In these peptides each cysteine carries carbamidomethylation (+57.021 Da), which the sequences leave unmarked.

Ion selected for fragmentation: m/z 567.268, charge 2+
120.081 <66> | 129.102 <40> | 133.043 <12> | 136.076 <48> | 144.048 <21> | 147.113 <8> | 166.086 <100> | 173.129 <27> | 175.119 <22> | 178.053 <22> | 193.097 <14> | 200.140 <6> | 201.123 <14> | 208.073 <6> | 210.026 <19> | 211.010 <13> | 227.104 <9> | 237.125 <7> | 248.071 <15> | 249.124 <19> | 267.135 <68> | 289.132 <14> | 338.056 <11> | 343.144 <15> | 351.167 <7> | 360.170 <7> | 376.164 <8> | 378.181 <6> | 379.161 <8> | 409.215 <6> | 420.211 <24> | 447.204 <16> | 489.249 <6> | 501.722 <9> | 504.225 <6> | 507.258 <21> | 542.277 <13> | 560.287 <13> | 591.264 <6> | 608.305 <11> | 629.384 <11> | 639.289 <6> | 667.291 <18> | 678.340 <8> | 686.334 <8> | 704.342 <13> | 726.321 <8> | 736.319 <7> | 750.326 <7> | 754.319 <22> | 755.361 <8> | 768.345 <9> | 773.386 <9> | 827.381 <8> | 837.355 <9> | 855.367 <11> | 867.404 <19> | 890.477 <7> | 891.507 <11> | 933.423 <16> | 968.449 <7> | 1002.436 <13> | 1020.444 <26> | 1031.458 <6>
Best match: LSCKASGYTF
Confidence: 0.50
Could also be: ISCKASGYTF [0.50]
Leucine and isoleucine cannot be told apart here.
Annotation (first sequence):
120.081 <66> = immonium F | 129.102 <40> = n/a | 133.043 <12> = immonium C(cam) | 136.076 <48> = immonium Y | 144.048 <21> = n/a | 147.113 <8> = n/a | 166.086 <100> = y1 | 173.129 <27> = a2 | 175.119 <22> = n/a | 178.053 <22> = n/a | 193.097 <14> = n/a | 200.140 <6> = internal KA | 201.123 <14> = b2 | 208.073 <6> = n/a | 210.026 <19> = n/a | 211.010 <13> = n/a | 227.104 <9> = n/a | 237.125 <7> = n/a | 248.071 <15> = internal SC | 249.124 <19> = y2-18 | 267.135 <68> = y2 | 289.132 <14> = internal CK | 338.056 <11> = n/a | 343.144 <15> = b3-18 | 351.167 <7> = n/a | 360.170 <7> = internal CKA | 376.164 <8> = internal SCK | 378.181 <6> = n/a | 379.161 <8> = internal ASGY | 409.215 <6> = n/a | 420.211 <24> = n/a | 447.204 <16> = internal SCKA | 489.249 <6> = b4 | 501.722 <9> = y9-18^2 | 504.225 <6> = n/a | 507.258 <21> = n/a | 542.277 <13> = b5-18 | 560.287 <13> = b5 | 591.264 <6> = n/a | 608.305 <11> = n/a | 629.384 <11> = n/a | 639.289 <6> = n/a | 667.291 <18> = n/a | 678.340 <8> = n/a | 686.334 <8> = b7-18 | 704.342 <13> = b7 | 726.321 <8> = n/a | 736.319 <7> = n/a | 750.326 <7> = n/a | 754.319 <22> = n/a | 755.361 <8> = n/a | 768.345 <9> = n/a | 773.386 <9> = y7 | 827.381 <8> = n/a | 837.355 <9> = n/a | 855.367 <11> = n/a | 867.404 <19> = b8 | 890.477 <7> = n/a | 891.507 <11> = n/a | 933.423 <16> = y8 | 968.449 <7> = b9 | 1002.436 <13> = y9-18 | 1020.444 <26> = y9 | 1031.458 <6> = n/a

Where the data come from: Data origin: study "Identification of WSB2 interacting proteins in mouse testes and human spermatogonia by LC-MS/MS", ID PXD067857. The study's record names Homo sapiens and Mus musculus. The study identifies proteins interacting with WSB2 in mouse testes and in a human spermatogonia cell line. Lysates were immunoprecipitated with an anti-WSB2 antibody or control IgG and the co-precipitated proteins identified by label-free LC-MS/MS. The digestion used trypsin. Analysis was carried out on Orbitrap Fusion Lumos. The software merged each recognised isotope cluster into one peak at charge 1.